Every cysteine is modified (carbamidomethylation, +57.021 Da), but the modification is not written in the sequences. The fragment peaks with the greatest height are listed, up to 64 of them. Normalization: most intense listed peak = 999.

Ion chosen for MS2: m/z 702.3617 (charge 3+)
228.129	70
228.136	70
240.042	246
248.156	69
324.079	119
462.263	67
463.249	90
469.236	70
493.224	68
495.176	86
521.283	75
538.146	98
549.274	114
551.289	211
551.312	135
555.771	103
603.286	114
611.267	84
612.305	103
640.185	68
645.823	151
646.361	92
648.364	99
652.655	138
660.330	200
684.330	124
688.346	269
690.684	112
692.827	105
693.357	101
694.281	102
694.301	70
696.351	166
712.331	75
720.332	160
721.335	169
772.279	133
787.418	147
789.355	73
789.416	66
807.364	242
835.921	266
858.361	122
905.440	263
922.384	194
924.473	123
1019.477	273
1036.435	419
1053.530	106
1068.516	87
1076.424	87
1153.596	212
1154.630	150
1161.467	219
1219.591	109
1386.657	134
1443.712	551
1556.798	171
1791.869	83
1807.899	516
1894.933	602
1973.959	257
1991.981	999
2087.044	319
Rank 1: LPSHNIYGLGEHVHQTFR, probability 75%; alternatively LPSHNIYGIGEHVHQTFR, probability 20%
The I/L forms fit the peaks equally well.
Precursor neutral mass: 2104.063 Da
Interpreted peaks for the leading candidate:
ion	m/z
y4	551.289
y5	688.346
y6	787.418
y7	924.473
y8	1053.530
y9++	555.771
y12	1443.712
y13	1556.798
y14++	835.921
y15	1807.899
y16	1894.933
y17	1991.981
b5	549.274
y17-H2O	1973.959
a5	521.283
precursor-H2O+++	696.351
int(NI)	228.136

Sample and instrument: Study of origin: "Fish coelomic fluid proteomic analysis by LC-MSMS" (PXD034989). Proteins were cut into peptides with trypsin. Instrument = timsTOF Pro.